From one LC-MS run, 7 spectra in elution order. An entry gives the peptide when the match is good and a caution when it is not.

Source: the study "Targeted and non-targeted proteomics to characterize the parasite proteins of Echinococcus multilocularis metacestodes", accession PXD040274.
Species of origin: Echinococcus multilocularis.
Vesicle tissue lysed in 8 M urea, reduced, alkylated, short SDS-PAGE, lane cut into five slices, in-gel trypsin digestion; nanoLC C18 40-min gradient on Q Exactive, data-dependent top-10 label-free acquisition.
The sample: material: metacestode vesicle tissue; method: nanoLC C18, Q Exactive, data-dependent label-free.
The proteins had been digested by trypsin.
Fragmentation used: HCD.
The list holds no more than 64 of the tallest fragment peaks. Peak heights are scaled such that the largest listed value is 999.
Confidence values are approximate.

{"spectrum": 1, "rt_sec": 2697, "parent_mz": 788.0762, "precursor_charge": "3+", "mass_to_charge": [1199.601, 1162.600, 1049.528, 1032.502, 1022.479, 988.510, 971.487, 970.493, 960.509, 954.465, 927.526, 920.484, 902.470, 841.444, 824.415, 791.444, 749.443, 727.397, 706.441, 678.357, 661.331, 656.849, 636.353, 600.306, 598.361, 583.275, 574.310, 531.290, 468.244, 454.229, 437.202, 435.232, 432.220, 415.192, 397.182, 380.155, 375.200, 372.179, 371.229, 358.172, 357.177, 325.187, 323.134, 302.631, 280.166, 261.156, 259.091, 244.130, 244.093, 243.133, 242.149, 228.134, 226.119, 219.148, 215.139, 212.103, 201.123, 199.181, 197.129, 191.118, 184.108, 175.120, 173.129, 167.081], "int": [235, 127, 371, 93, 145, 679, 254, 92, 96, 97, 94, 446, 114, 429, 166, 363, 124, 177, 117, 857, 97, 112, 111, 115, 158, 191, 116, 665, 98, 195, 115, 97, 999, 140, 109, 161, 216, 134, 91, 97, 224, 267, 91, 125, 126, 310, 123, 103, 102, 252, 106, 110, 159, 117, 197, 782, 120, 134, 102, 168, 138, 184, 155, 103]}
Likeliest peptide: KLENLENFPNLEELFVGNNK via the M+1 peak
Conf.: 99%
Explained peaks: y(4) 432.220; y(6) 678.357; int PN 212.103; b(8) 988.510; y(5) 531.290; y(8) 920.484; b(7) 841.444; y(9) 1049.528; y(7) 791.444; y(2) 261.156; int PNL 325.187; b(8)-NH3 971.487; int LE 243.133; b(10) 1199.601; int LEN 357.177; y(3) 375.200; int LE-CO 215.139; int PNLE 454.229; int PNLEE 583.275; b(6) 727.397; b(7)-NH3 824.415; b(5) 598.361; y(4)-NH3 415.192; int PN-CO 184.108; int LEE 372.179; y(10) 1162.600; int EE 259.091; b(10)++ 600.306; y(8)-H2O 902.470; b(11)++ 656.849; int NL 228.134; y(2)-NH3 244.130; int EN 244.093; b(4)-NH3 468.244; y(6)-NH3 661.331; y(3)-NH3 358.172; a(8) 960.509; y(9)-NH3 1032.502; b(8)-H2O 970.493; b(3) 371.229

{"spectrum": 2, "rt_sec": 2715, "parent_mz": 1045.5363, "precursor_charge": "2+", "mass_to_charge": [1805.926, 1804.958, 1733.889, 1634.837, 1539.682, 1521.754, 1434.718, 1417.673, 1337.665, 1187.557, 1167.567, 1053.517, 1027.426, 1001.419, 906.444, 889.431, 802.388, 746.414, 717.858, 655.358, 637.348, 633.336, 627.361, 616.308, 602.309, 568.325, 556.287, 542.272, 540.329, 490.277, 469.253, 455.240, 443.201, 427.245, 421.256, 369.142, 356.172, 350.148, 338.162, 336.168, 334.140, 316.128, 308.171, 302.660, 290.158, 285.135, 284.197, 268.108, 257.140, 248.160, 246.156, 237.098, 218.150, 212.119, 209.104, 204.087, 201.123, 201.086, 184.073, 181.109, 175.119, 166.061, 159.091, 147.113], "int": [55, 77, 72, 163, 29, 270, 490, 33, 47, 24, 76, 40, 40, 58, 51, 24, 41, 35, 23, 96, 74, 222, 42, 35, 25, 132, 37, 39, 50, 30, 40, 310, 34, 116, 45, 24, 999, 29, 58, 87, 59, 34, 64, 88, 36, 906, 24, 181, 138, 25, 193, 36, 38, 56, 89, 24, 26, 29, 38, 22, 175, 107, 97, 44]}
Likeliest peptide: FHAVLSPGLNFC[+57.0215]IPFVDR via the M+1 peak
Conf.: 99%
Explained peaks: b(3) 356.172; b(2) 285.135; y(12) 1434.718; b(4) 455.240; y(13) 1521.754; y(5) 633.336; y(1) 175.119; y(14) 1634.837; a(2) 257.140; b(5) 568.325; a(4) 427.245; b(6) 655.358; int HA 209.104; y(16) 1804.958; y(9) 1167.567; b(6)-H2O 637.348; y(15) 1733.889; int HAV 308.171; b(3)-H2O 338.162; y(7) 906.444; a(5) 540.329; y(11) 1337.665; int HAVL 421.256; a(6) 627.361; y(8) 1053.517; y(5)-NH3 616.308; y(6) 746.414; int LS 201.123; y(7)-NH3 889.431; int AVL 284.197; y(12)++ 717.858; int HA-CO 181.109

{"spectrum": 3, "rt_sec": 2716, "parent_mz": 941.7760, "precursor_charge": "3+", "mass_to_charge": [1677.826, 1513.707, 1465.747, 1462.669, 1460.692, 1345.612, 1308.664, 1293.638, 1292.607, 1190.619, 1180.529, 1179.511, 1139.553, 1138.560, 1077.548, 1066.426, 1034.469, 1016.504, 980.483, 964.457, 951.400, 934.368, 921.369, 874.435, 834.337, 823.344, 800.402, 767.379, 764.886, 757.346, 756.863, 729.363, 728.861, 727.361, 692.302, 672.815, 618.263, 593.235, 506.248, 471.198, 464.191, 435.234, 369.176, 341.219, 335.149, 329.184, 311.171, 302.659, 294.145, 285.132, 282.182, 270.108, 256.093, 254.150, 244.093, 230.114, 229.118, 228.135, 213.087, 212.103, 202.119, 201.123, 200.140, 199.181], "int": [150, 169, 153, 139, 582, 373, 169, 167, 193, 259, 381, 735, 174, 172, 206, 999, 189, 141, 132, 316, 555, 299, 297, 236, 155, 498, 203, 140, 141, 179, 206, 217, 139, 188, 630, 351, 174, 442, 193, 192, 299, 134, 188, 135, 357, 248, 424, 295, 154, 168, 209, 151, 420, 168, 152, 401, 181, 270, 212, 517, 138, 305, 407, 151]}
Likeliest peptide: QTVLSTDFHFADPAIIDQMVEEC[+57.0215]R via the M+1 peak
Conf.: 99%
Explained peaks: y(8) 1066.426; y(9) 1179.511; y(5) 692.302; y(12) 1460.692; y(7) 951.400; b(2)-H2O 212.103; y(6) 823.344; y(4) 593.235; b(3)-H2O 311.171; b(2) 230.114; b(12)-NH3 1345.612; y(2) 335.149; b(12)-H2O++ 672.815; int TV 201.123; y(3) 464.191; y(7)-NH3 934.368; b(3) 329.184; b(8)-H2O 874.435; b(2)-NH3 213.087; int PAI 282.182; b(14)-H2O++ 756.863; y(10) 1292.607; b(9)-H2O++ 506.248; int HFAD 471.198; b(7)-H2O 727.361; int ID 229.118; b(14)-NH3++ 757.346; b(14)-NH3 1513.707; int FH 285.132; int DQ 244.093; a(2) 202.119

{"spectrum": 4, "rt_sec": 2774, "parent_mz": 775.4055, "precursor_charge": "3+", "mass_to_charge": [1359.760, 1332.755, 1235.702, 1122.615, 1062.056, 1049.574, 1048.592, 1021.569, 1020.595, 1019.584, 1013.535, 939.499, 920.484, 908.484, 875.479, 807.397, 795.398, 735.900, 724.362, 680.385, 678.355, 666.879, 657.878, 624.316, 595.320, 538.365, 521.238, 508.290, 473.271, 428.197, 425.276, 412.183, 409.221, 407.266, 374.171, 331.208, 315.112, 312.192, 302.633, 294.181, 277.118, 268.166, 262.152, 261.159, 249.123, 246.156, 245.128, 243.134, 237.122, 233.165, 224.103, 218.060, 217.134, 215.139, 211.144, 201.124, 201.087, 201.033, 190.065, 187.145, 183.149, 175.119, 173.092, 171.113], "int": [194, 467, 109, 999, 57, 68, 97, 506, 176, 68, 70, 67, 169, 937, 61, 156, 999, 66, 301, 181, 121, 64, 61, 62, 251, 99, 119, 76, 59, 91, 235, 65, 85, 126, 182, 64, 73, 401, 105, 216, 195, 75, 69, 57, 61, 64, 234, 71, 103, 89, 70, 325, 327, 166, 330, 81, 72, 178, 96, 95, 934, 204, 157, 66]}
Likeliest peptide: AEPFEFIEPTLKLEFAEGVR via the M+2 peak
Conf.: 90%
Explained peaks: y(1) 175.119; y(12) 1359.760; y(12)++ 680.385; y(8) 920.484; a(2) 173.092; y(7) 807.397; y(6) 678.355; b(2) 201.087; y(16)++ 939.499; y(13)-H2O++ 735.900; y(3) 331.208

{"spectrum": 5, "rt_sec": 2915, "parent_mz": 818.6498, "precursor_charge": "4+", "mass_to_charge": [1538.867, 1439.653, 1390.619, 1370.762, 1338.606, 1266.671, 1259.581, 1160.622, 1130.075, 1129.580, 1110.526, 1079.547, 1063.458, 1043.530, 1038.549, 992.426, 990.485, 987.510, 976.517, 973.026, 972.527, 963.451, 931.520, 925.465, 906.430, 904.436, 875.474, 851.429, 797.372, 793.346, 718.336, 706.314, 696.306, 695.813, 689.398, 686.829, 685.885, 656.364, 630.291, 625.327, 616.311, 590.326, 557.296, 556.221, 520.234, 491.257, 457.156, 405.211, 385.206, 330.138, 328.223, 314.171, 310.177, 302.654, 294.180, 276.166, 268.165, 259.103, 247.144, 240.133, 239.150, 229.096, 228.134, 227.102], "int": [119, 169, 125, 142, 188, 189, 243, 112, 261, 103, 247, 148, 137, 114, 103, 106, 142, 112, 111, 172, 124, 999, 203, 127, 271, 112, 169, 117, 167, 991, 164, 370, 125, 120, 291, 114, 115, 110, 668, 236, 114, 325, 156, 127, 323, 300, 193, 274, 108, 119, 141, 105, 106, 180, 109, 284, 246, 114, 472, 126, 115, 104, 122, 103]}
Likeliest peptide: TLIPVAGPGHWNDLDMLTGGNFGLSWDETR via the M+2 peak
Conf.: 85%
Explained peaks: y(8) 963.451; y(6) 793.346; y(5) 706.314; y(4) 520.234; y(2) 276.166; y(3) 405.211; y(7) 906.430; y(9) 1110.526; int PVA 268.165; y(12) 1338.606; y(13) 1439.653; b(3) 328.223; int VAG 228.134; int TGGN 330.138

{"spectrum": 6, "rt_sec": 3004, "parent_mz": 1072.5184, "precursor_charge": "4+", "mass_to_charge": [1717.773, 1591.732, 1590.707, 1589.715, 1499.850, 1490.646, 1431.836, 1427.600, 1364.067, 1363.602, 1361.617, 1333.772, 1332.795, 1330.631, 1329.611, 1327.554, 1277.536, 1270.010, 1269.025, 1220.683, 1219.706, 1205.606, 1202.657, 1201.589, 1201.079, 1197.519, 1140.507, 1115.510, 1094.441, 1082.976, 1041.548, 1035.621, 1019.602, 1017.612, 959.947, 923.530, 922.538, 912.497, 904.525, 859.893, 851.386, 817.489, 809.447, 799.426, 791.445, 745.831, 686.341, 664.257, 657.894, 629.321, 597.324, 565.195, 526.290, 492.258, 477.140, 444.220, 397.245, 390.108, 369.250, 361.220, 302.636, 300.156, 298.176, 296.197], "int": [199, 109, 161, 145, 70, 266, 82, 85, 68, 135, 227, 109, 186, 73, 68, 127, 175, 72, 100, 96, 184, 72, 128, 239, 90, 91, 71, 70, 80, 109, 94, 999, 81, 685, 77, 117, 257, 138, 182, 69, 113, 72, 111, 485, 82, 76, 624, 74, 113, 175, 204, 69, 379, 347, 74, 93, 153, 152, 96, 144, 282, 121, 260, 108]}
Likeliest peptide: LLSVLATHSIPSLVEAVC[+57.0215]N[+0.9840]DSC[+57.0215]SIQVEC[+57.0215]C[+57.0215]EILGHMVSR via the M+2 peak
Conf.: 45%
Alternative assignments: LLSVLATHSIPSLVEAVC[+57.0215]NDSC[+57.0215]SIQVEC[+57.0215]C[+57.0215]EILGHMVSR via the M+3 peak (40%); LLSVLATHSIPSLVEAVC[+57.0215]NDSC[+57.0215]SIQ[+0.9840]VEC[+57.0215]C[+57.0215]EILGHMVSR via the M+2 peak (5%)
Explained peaks under the best match: b(10) 1035.621; b(10)-H2O 1017.612; y(6) 686.341; y(7) 799.426; int PSLVE 526.290; y(4) 492.258; y(12) 1490.646; int SIP 298.176; b(9) 922.538; y(10) 1201.589; y(11) 1361.617; int PSLVEA 597.324; y(14) 1717.773; b(13) 1332.795; b(12) 1219.706; b(9)-H2O 904.525; y(5) 629.321; y(13) isotope 1590.707; int PSLV 397.245; y(13) 1589.715; y(3) 361.220; y(8) 912.497; y(22)++ 1327.554; int VEA 300.156; b(13)-H2O++ 657.894; y(18)++ 1082.976; b(3)-H2O 296.197; y(21)-H2O++ 1269.025; y(9) 1041.548; y(24)++ 1427.600; b(14) 1431.836; y(12)++ 745.831; b(8)-H2O 817.489; y(19)++ 1140.507

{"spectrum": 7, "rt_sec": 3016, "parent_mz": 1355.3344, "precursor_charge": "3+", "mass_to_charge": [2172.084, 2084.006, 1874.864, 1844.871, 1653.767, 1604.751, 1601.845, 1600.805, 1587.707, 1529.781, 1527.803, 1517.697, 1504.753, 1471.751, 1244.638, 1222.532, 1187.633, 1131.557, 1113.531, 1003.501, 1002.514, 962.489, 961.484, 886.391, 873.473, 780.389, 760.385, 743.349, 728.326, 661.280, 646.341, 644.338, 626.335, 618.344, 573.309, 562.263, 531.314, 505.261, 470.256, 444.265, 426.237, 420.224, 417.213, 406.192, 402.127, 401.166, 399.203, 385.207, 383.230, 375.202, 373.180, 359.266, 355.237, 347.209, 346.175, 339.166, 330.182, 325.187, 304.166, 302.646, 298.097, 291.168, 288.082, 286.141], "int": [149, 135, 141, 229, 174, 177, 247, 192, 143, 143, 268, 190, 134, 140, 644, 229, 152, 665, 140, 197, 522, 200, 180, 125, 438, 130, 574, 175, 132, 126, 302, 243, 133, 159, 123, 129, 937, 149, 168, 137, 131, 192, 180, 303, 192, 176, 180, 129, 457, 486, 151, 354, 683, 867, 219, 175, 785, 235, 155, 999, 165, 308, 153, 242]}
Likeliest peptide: GVAFPTAISVNNFIC[+57.0215]HYSPISGEENIIEELNDGDLVK via the M+2 peak
Conf.: 45%
Alternative assignments: GVAFPTAISVN[+0.9840]NFIC[+57.0215]HYSPISGEENIIEELNDGDLVK via the M+1 peak (20%); GVAFPTAISVNN[+0.9840]FIC[+57.0215]HYSPISGEENIIEELNDGDLVK via the M+1 peak (20%)
Explained peaks under the best match: y(5) 531.314; a(4) 347.209; y(10) 1131.557; y(11) 1244.638; y(7) 760.385; y(9) 1002.514; b(4) 375.202; int PTAI 383.230; y(8) 873.473; y(3) 359.266; y(6) 646.341; b(7) 644.338; int GDL 286.141; int FPT 346.175; int NDGD 402.127; y(14) 1600.805; int AFPT 417.213; int DGDL 401.166; y(7)-NH3 743.349; int DGD 288.082; b(20)-NH3 2172.084; b(17)-NH3 1874.864; y(10)-H2O 1113.531; y(13) 1471.751; b(7)-H2O 626.335; int SPIS 385.207; b(6) 573.309